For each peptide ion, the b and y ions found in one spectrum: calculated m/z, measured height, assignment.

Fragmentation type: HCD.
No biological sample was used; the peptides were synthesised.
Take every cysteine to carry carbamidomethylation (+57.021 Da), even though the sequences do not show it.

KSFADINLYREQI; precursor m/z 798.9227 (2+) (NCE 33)
132.102 | 2 <y1>
216.134 | 22 <b2>
260.160 | 2 <y2>
363.203 | 12 <b3>
434.240 | 15 <b4>
545.304 | 23 <y4>
549.267 | 34 <b5>
604.825 | 4 <b10++>
662.351 | 13 <b6>
669.346 | 8 <b11++>
691.359 | 3 <y11++>
708.367 | 47 <y5>
733.375 | 13 <b12++>
776.394 | 11 <b7>
821.452 | 36 <y6>
889.478 | 7 <b8>
935.495 | 100 <y7>
1048.579 | 80 <y8>
1052.541 | 3 <b9>
1163.605 | 64 <y9>
1234.643 | 50 <y10>
1337.685 | 4 <b11>
1381.711 | 39 <y11>
1468.743 | 38 <y12>

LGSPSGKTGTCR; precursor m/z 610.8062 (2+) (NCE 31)
171.113 | 4 <b2>
175.119 | 3 <y1>
258.145 | 8 <b3>
335.150 | 2 <y2>
433.711 | 2 <y8++>
482.237 | 100 <y9++>
493.219 | 9 <y4>
525.753 | 36 <y10++>
554.264 | 24 <y11++>
594.266 | 26 <y5>
722.361 | 3 <y6>
779.383 | 14 <y7>
866.415 | 19 <y8>
963.468 | 20 <y9>
1050.500 | 3 <y10>
1107.521 | 2 <y11>

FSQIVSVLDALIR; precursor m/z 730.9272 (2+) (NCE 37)
175.119 | 37 <y1>
235.108 | 7 <b2>
288.203 | 7 <y2>
363.166 | 26 <b3>
472.324 | 51 <y4>
476.250 | 5 <b4>
587.351 | 8 <y5>
700.435 | 36 <y6>
799.504 | 31 <y7>
886.536 | 100 <y8>
985.604 | 75 <y9>
1098.688 | 21 <y10>

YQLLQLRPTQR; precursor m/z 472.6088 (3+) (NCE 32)
175.119 | 8 <y1>
251.143 | 1 <y4++>
292.129 | 13 <b2>
303.178 | 1 <y2>
329.193 | 1 <y5++>
385.735 | 3 <y6++>
405.213 | 1 <b3>
449.764 | 8 <y7++>
501.278 | 8 <y4>
506.307 | 25 <y8++>
506.801 | 11 <b8++>
518.297 | 1 <b4>
562.849 | 100 <y9++>
626.878 | 34 <y10++>
759.440 | 1 <b6>
770.463 | 1 <y6>
898.522 | 1 <y7>

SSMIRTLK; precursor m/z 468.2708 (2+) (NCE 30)
147.113 | 45 <y1>
175.071 | 39 <b2>
260.197 | 6 <y2>
288.152 | 1 <b5++>
306.112 | 6 <b3>
338.676 | 4 <b6++>
361.245 | 6 <y3>
381.239 | 41 <y6++>
419.196 | 1 <b4>
424.755 | 62 <y7++>
517.346 | 31 <y4>
575.297 | 9 <b5>
630.430 | 74 <y5>
676.345 | 29 <b6>
761.470 | 100 <y6>
789.429 | 45 <b7>
848.502 | 21 <y7>

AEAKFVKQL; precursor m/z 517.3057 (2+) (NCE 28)
132.102 | 11 <y1>
201.087 | 95 <b2>
260.160 | 45 <y2>
272.124 | 21 <b3>
381.747 | 13 <y6++>
387.729 | 4 <b7++>
388.255 | 43 <y3>
400.219 | 21 <b4>
417.266 | 100 <y7++>
451.758 | 91 <b8++>
481.787 | 17 <y8++>
487.324 | 19 <y4>
547.287 | 41 <b5>
634.392 | 49 <y5>
646.356 | 91 <b6>
762.487 | 25 <y6>
774.451 | 57 <b7>
833.524 | 52 <y7>
902.509 | 5 <b8>
962.567 | 3 <y8>

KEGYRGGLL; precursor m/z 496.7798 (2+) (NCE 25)
132.102 | 13 <y1>
245.186 | 2 <y2>
258.145 | 6 <b2>
431.233 | 27 <b8++>
515.330 | 2 <y5>
634.331 | 2 <b5>
678.393 | 2 <y6>
735.415 | 75 <y7>
861.458 | 6 <b8>
864.457 | 100 <y8>

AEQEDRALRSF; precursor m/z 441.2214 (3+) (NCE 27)
166.086 | 1 <y1>
201.087 | 11 <b2>
253.118 | 1 <y2>
329.146 | 1 <b3>
375.224 | 5 <y6++>
409.219 | 1 <y3>
432.738 | 9 <y7++>
497.259 | 16 <y8++>
522.303 | 1 <y4>
561.289 | 100 <y9++>
593.341 | 1 <y5>
625.810 | 34 <y10++>

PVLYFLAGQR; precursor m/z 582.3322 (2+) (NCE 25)
175.119 | 3 <y1>
197.128 | 88 <b2>
310.213 | 49 <b3>
360.199 | 20 <y3>
431.236 | 26 <y4>
473.276 | 19 <b4>
544.320 | 26 <y5>
620.344 | 10 <b5>
691.389 | 58 <y6>
733.428 | 11 <b6>
804.465 | 8 <b7>
854.452 | 71 <y7>
967.536 | 100 <y8>
1066.604 | 11 <y9>

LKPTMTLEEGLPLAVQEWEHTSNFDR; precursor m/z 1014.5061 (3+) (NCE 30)
175.119 | 25 <y1>
242.186 | 10 <b2>
739.337 | 11 <y6>
809.866 | 7 <y13++>
876.396 | 33 <y7>
914.934 | 100 <y15++>
971.476 | 7 <y16++>
999.987 | 29 <y17++>
1005.438 | 33 <y8>
1064.508 | 27 <y18++>
1129.030 | 36 <y19++>
1185.572 | 26 <y20++>
1191.518 | 25 <y9>
1213.650 | 8 <b11>
1236.095 | 29 <y21++>
1301.616 | 13 <y22++>
1320.560 | 10 <y10>
1400.666 | 36 <y24++>
1448.619 | 21 <y11>
1828.861 | 22 <y15>

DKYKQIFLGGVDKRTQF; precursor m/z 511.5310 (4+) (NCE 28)
166.086 | 15 <y1>
244.129 | 10 <b2>
268.147 | 1 <b4++>
294.145 | 1 <y2>
332.177 | 8 <b5++>
340.198 | 28 <y5++>
374.208 | 3 <y10+++>
388.719 | 12 <b6++>
395.193 | 1 <y3>
397.711 | 4 <y6++>
407.193 | 6 <b3>
417.236 | 1 <b11+++>
423.231 | 5 <y11+++>
447.246 | 2 <y7++>
460.926 | 1 <y12+++>
462.253 | 11 <b7++>
475.756 | 9 <y8++>
498.277 | 3 <b13+++>
503.612 | 1 <y13+++>
504.267 | 100 <y9++>
518.795 | 5 <b8++>
535.287 | 10 <b4>
546.310 | 6 <y14+++>
547.306 | 2 <b9++>
550.310 | 1 <b14+++>
551.294 | 4 <y4>
560.809 | 92 <y10++>
575.816 | 4 <b10++>
600.665 | 30 <y15+++>
625.351 | 3 <b11++>
626.679 | 4 <b16+++>
634.343 | 67 <y11++>
643.363 | 2 <y16+++>
663.346 | 8 <b5>
679.389 | 6 <y5>
682.864 | 8 <b12++>
690.885 | 18 <y12++>
746.912 | 2 <b13++>
754.915 | 8 <y13++>
776.430 | 5 <b6>
794.416 | 6 <y6>
818.962 | 1 <y14++>
893.484 | 1 <y7>
923.499 | 3 <b7>
950.505 | 1 <y8>
1007.527 | 4 <y9>
1036.583 | 1 <b8>
1120.611 | 1 <y10>

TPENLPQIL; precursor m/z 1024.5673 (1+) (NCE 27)
132.102 | 1 <y1>
199.108 | 2 <b2>
245.186 | 1 <y2>
328.150 | 3 <b3>
373.245 | 2 <y3>
442.193 | 30 <b4>
470.297 | 91 <y4>
555.277 | 100 <b5>
583.381 | 10 <y5>
652.330 | 4 <b6>
697.424 | 2 <y6>
780.389 | 19 <b7>
826.467 | 1 <y7>
893.473 | 32 <b8>
923.520 | 4 <y8>

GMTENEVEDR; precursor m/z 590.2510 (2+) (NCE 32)
175.119 | 52 <y1>
189.069 | 25 <b2>
290.117 | 11 <b3>
290.146 | 23 <y2>
419.188 | 39 <y3>
518.257 | 53 <y4>
647.299 | 37 <y5>
761.342 | 100 <y6>
890.385 | 44 <y7>
991.433 | 71 <y8>

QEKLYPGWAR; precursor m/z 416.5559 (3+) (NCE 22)
175.119 | 2 <y1>
216.621 | 3 <y3++>
246.156 | 10 <y2>
258.108 | 1 <b2>
293.658 | 100 <y5++>
331.679 | 5 <b5++>
375.190 | 4 <y6++>
380.205 | 2 <b6++>
386.203 | 2 <b3>
408.716 | 1 <b7++>
432.235 | 20 <y3>
489.257 | 47 <y4>
495.780 | 4 <y8++>
499.287 | 4 <b4>
560.301 | 3 <y9++>
586.310 | 64 <y5>
662.351 | 12 <b5>
749.373 | 3 <y6>
862.457 | 1 <y7>